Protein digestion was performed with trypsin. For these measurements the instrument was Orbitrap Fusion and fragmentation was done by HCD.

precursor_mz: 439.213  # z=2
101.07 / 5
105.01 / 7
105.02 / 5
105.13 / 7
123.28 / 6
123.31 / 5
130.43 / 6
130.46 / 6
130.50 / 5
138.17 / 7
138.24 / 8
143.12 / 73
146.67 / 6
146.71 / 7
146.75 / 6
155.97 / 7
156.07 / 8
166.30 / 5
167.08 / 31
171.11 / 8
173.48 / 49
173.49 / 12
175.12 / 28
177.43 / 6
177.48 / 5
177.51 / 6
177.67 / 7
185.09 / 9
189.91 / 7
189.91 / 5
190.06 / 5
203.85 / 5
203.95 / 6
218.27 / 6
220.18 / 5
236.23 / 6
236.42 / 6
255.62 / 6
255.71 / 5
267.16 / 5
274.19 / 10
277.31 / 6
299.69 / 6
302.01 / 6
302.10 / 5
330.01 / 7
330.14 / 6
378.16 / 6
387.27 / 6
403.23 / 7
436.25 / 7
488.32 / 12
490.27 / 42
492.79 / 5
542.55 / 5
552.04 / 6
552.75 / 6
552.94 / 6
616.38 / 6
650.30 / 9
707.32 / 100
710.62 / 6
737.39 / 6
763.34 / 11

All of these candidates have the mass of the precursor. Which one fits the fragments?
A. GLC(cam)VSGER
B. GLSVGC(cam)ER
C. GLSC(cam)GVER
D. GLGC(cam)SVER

D, peptide GLGC(cam)SVER. How many b and y ions match? 3 for A, 3 for B, 4 for C and 6 for D.

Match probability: 0.99
Fragment matches:
143.12	a2
171.11	b2
175.12	y1
403.23	y3
490.27	y4
650.30	y5
707.32	y6